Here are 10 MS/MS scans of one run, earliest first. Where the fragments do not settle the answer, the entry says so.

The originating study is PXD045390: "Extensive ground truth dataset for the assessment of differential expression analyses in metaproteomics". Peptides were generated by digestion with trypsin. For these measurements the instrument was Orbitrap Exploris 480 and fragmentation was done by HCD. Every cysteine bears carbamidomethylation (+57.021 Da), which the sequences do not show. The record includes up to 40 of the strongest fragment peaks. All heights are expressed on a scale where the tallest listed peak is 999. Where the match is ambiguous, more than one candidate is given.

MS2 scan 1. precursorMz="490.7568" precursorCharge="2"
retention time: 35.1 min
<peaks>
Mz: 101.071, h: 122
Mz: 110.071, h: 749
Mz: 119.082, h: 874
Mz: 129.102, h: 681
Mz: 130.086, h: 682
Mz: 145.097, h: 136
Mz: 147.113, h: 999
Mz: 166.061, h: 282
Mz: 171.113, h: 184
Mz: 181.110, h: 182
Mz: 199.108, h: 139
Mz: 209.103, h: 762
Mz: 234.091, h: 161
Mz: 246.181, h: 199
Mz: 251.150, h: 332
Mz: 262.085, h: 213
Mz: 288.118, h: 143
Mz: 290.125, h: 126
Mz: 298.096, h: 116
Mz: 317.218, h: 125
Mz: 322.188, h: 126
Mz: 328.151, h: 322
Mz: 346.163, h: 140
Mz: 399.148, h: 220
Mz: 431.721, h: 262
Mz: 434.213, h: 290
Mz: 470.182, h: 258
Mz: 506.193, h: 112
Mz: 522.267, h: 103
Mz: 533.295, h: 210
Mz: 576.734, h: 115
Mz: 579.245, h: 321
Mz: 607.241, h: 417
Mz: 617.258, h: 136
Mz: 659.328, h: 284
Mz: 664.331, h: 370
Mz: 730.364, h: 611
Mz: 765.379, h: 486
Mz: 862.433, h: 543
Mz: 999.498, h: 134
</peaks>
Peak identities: 110.071 is imm. H; 251.150 is b2+; 322.188 is b3+; 434.213 is y7++; 522.267 is y4+; 659.328 is y5+; 730.364 is y6+
First choice: IHAHAFER
Conf.: 75%
Alternative assignments: none in contention
Apparently also in the isolation window: TCHAHPTMSEAVK, 3+, precursor 490.23. Ions: 147.113 is y1+; 246.181 is y2+; 262.085 is b2+; 317.218 is y3+; 399.148 is b3+; 470.182 is b4+; 533.295 is y5+; 607.241 is b5+; 664.331 is y6+; 765.379 is y7+; 862.433 is y8+; 999.498 is y9+

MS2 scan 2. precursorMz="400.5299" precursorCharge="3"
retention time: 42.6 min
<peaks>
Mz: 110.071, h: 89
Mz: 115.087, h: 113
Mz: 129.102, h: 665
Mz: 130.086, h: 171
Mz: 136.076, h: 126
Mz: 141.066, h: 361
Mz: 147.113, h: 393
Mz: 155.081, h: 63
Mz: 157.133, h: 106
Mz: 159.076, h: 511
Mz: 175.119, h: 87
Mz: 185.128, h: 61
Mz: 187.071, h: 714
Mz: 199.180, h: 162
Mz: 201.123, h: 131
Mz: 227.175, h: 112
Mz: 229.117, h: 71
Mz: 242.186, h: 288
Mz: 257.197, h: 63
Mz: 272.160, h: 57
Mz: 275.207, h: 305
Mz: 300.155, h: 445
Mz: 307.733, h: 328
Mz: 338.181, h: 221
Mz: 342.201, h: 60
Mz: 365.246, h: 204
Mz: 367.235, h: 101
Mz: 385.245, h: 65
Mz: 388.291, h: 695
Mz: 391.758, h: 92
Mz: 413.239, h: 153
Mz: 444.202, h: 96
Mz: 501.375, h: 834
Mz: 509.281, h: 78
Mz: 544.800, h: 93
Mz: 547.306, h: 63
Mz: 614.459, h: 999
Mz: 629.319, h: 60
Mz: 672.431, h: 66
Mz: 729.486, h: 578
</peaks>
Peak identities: 136.076 is imm. Y; 175.119 is y1+; 338.181 is y2+; 444.202 is y6++
First choice: QALYDRDYR
Conf.: 35%
Alternative assignments: none in contention

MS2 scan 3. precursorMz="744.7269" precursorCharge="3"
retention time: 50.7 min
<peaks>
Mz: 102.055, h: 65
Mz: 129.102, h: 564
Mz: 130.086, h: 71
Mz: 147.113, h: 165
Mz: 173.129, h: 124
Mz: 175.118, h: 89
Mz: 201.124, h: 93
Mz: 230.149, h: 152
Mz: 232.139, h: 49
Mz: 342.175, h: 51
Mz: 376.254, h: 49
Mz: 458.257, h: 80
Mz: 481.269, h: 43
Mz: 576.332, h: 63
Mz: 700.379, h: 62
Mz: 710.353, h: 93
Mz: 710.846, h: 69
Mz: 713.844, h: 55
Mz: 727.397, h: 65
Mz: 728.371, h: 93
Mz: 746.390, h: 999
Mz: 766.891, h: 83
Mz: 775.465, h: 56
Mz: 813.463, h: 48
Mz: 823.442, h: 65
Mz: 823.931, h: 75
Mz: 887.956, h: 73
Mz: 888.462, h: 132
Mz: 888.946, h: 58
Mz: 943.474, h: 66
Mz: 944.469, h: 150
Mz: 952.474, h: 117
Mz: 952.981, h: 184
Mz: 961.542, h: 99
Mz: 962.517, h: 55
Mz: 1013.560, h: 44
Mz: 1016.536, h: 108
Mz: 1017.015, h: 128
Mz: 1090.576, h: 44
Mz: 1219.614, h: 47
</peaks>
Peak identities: nothing assigned
First choice: no confident match

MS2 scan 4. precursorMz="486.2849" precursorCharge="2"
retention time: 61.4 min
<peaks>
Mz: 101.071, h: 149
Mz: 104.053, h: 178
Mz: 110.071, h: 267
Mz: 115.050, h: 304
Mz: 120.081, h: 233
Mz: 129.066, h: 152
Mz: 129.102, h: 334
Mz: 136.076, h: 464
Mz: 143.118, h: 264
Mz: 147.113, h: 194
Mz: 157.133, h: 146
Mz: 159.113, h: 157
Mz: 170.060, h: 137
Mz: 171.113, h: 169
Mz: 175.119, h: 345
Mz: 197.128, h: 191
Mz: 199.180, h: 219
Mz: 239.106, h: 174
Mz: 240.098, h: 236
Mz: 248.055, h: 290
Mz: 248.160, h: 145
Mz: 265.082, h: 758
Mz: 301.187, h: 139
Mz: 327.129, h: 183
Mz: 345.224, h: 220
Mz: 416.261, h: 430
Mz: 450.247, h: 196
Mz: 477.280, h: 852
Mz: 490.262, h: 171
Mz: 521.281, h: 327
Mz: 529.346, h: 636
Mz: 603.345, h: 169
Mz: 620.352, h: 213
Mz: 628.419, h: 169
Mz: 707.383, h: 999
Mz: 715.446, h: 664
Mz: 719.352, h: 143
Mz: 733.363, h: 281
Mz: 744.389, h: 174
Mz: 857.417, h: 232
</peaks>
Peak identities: 101.071 is a1+; 175.119 is y1+; 240.098 is b2-NH3+; 327.129 is b3-NH3+; 345.224 is y3+; 416.261 is y4+; 477.280 is precursor-H2O++; 529.346 is y5+; 628.419 is y6+; 715.446 is y7+
First choice: QQSVLAGLR
Conf.: 99%
Alternative assignments: none in contention
Calculated monoisotopic mass: 970.5560 Da; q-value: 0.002

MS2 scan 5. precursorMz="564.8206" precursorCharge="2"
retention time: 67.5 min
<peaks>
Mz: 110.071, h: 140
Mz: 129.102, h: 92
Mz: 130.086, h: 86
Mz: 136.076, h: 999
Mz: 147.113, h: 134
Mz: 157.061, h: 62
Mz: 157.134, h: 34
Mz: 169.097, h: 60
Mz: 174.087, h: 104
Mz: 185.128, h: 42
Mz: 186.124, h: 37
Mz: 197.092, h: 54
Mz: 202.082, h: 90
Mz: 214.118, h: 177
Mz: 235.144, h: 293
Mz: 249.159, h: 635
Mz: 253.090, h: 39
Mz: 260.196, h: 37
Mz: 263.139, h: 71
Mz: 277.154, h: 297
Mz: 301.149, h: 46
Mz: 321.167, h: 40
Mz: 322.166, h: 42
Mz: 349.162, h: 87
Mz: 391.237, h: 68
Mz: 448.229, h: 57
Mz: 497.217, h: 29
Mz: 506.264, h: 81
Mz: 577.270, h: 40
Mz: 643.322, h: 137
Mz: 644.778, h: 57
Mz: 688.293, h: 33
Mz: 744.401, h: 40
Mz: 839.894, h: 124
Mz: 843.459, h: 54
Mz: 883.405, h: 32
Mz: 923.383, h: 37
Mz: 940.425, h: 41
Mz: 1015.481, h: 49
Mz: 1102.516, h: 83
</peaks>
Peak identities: nothing assigned
First choice: none found
Seems to contain ions of: IYVNSPGGHVESGDSIHDMIK, 4+, precursor 564.52. Ions: 147.113 is y1+; 260.196 is y2+; 277.154 is b2+; 391.237 is y3+; 506.264 is y4+; 643.322 is y5+; 1015.481 is y9+; 1102.516 is y10+

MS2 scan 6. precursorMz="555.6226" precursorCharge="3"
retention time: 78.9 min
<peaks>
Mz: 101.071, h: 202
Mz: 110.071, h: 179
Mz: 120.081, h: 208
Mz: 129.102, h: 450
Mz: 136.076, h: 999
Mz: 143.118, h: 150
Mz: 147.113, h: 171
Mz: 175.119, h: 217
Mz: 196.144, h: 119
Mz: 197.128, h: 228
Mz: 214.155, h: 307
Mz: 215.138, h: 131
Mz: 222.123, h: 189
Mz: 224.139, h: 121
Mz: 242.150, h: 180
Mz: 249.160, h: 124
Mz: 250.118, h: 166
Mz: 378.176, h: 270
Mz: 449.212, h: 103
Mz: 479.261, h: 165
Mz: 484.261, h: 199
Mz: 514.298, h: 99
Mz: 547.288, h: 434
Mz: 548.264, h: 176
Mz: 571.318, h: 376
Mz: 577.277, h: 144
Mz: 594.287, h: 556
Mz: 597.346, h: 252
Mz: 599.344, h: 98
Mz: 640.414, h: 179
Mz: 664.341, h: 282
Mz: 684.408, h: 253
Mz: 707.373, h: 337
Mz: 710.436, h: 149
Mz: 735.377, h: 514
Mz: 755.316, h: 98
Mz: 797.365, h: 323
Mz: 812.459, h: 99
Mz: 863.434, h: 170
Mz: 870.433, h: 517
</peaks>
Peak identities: nothing assigned
First choice: no reliable match

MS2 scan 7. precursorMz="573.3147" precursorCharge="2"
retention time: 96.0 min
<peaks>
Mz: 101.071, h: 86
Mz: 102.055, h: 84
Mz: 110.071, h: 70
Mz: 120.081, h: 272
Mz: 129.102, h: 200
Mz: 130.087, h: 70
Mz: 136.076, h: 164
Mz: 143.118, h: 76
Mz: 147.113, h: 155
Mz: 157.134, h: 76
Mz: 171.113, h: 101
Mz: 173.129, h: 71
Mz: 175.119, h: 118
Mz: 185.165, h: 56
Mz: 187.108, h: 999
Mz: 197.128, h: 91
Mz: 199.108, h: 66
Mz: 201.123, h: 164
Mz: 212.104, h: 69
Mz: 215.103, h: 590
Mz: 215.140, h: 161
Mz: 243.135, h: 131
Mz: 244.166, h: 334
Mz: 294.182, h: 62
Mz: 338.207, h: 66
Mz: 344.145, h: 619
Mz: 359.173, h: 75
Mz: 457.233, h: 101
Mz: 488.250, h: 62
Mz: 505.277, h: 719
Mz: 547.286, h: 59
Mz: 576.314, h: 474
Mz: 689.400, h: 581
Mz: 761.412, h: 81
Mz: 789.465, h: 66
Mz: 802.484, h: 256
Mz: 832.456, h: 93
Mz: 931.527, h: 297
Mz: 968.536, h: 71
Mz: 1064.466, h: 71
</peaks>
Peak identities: 102.055 is imm. E; 120.081 is imm. F; 129.102 is y1-H2O+; 130.087 is y1-NH3+; 147.113 is y1+; 187.108 is a2+; 212.104 is int. PN; 215.103 is b2+; 215.140 is int. EI-CO; 243.135 is int. EI; 294.182 is y2+; 344.145 is b3+; 359.173 is int. PNF; 457.233 is b4+; 488.250 is y4-NH3+; 505.277 is y4+; 576.314 is y5+; 689.400 is y6+; 802.484 is y7+; 931.527 is y8+
First choice: DVEIIAPNFK
Conf.: 98%
Alternative assignments: none in contention
Calculated monoisotopic mass: 1144.6128 Da; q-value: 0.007

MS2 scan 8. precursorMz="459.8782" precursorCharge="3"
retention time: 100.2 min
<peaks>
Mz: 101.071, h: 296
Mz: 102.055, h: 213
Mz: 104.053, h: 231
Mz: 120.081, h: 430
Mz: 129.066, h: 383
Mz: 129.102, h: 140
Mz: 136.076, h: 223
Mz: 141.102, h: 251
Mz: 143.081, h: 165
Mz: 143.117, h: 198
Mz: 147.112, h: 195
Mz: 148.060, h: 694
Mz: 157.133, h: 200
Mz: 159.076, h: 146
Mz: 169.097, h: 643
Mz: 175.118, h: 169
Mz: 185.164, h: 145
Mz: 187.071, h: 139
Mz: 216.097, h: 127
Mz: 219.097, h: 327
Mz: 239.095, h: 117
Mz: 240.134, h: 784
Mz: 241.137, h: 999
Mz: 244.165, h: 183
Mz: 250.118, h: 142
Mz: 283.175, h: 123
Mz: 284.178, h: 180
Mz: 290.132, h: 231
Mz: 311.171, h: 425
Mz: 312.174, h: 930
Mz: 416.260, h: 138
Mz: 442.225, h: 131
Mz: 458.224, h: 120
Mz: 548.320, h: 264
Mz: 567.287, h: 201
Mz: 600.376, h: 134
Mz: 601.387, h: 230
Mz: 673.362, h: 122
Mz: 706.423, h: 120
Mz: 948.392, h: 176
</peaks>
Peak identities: nothing assigned
First choice: not identified

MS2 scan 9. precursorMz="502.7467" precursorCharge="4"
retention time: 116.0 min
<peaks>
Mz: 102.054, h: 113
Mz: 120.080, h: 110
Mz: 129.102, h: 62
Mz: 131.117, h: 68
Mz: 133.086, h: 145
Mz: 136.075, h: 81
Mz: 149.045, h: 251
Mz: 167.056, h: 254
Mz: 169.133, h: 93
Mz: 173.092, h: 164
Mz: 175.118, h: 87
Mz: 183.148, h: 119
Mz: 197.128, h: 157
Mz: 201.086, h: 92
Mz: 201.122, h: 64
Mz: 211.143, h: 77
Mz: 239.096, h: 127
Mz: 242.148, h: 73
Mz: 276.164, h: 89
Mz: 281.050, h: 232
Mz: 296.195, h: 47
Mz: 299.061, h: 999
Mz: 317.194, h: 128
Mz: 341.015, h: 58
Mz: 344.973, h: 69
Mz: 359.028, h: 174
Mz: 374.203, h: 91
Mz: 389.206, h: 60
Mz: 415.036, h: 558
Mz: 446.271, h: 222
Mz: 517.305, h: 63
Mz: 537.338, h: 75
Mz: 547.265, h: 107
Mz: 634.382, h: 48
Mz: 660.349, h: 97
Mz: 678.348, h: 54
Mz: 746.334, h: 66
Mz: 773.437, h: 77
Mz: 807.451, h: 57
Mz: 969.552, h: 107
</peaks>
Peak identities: nothing assigned
First choice: not identified

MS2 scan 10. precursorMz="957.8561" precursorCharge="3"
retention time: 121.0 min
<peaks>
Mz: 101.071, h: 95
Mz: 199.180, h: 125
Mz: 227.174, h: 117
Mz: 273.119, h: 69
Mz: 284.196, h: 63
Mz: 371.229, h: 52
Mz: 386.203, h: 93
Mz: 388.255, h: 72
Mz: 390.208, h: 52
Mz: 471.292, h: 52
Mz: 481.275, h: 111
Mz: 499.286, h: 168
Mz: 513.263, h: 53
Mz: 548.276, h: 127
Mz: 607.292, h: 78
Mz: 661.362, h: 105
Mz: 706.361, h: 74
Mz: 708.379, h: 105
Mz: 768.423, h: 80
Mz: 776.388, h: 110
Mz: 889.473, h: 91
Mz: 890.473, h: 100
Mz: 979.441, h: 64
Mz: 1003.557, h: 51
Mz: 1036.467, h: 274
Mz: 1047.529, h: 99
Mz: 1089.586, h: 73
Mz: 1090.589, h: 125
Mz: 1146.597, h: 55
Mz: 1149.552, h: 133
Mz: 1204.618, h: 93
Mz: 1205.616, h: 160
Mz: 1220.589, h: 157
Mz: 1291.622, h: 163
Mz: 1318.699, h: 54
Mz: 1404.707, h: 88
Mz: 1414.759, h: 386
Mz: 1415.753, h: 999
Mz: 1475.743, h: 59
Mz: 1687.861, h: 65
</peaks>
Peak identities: 101.071 is imm. Q; 513.263 is b6-H2O+; 607.292 is y5+; 706.361 is y6+; 1047.529 is y9+; 1146.597 is y10+
First choice: ISVSGSTLVVNVQEAQLVNQVVFNGNR
Conf.: 60%
Alternative assignments: none in contention
Apparently also in the isolation window: LLGSQPIDSLLDLGTGTGR, 2+, precursor 957.02. Ions: 227.174 is b2+; 284.196 is b3+; 371.229 is b4+; 390.208 is y4+; 499.286 is b5+; 548.276 is y6+; 661.362 is y7+; 776.388 is y8+; 889.473 is y9+; 1089.586 is y11+; 1204.618 is y12+; 1414.759 is y14+